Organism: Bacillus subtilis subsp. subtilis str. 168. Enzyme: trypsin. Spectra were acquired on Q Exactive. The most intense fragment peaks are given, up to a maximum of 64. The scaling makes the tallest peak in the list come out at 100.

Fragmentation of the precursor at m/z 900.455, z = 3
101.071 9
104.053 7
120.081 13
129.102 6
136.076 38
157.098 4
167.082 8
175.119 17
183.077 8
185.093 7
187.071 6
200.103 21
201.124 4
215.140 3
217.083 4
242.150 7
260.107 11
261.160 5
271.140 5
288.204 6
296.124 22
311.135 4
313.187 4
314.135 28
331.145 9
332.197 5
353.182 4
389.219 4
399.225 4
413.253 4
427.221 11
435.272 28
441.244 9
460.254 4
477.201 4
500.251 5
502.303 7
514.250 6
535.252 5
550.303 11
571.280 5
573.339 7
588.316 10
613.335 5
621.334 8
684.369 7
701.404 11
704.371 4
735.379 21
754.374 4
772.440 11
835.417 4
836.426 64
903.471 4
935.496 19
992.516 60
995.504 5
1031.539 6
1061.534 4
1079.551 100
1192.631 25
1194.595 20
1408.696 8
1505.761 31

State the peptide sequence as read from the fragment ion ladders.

The precursor's neutral mass is 2698.343 Da, given m/z 900.455 and charge 3+.

The y series is read from the C-terminus and starts from water plus a proton (19.018):
y1 175.119: +156.101 = R
y2 288.204: +113.085 = L/I
y3 435.272: +147.068 = F
y4 550.303: +115.031 = D
y5 621.334: +71.031 = A
y6 735.379: +114.045 = N
y7 836.426: +101.047 = T
y8 935.496: +99.070 = V
y9 992.516: +57.020 = G
y10 1079.551: +87.035 = S
y11 1192.631: +113.080 = L/I
y13 1408.696: +216.065 = a mass that would fit D + T, or E + S
y14 1505.761: +97.065 = P
Mass difference, last y ion to MH+: 1193.59 = a gap, left open

b series, N-terminal residue first, counted from a proton (1.007):
b2 200.103: +199.096 = a mass that would fit A + Q
b3 271.140: +71.037 = A
b5 441.244: +170.104 = a mass that would fit A + V, or G + L/I
b6 588.316: +147.072 = F
b7 701.404: +113.088 = L/I
b8 772.440: +71.036 = A
b9 903.471: +131.031 = M
b10 1031.539: +128.068 = Q
b11 1194.595: +163.056 = Y

These steps get as far as <gap 199.096>A<gap 170.104>FLAMQYP<gap 216.065>LSGVTNADFLR, leaving the gaps open. Any L could be I.

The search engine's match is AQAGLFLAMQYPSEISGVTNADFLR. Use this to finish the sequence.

- AQ: calculated 199.096, observed 199.096
- GL: calculated 170.106, observed 170.104
- SE: calculated 216.075, observed 216.065
Calculated mass 2698.342 Da; observed 2698.343 Da.

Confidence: 99%
Peak annotations: immonium Q = 101.071 | immonium M = 104.053 | immonium F = 120.081 | internal-GV-CO = 129.102 | immonium Y = 136.076 | internal-GV = 157.098 | internal-PS-H2O = 167.082 | y1 = 175.119 | b2-NH3 = 183.077 | internal-PS = 185.093 | internal-AD = 187.071 | b2 = 200.103 | internal-IS = 201.124 | internal-SE = 217.083 | internal-AGL = 242.150 | internal-MQ = 260.107 | internal-LF = 261.160 | b3 = 271.140 | y2 = 288.204 | internal-PSE-H2O = 296.124 | b4-NH3 = 311.135 | internal-PSE = 314.135 | internal-AMQ = 331.145 | internal-FLA = 332.197 | internal-AGLF = 389.219 | a5 = 413.253 | internal-PSEI = 427.221 | y3 = 435.272 | b5 = 441.244 | internal-YPSE = 477.201 | internal-PSEIS = 514.250 | y4 = 550.303 | b6 = 588.316 | y5 = 621.334 | b7-NH3 = 684.369 | b7 = 701.404 | y6 = 735.379 | b8 = 772.440 | y7 = 836.426 | b9 = 903.471 | y8 = 935.496 | y9 = 992.516 | b10 = 1031.539 | y10-H2O = 1061.534 | y10 = 1079.551 | y11 = 1192.631 | b11 = 1194.595 | y13 = 1408.696 | y14 = 1505.761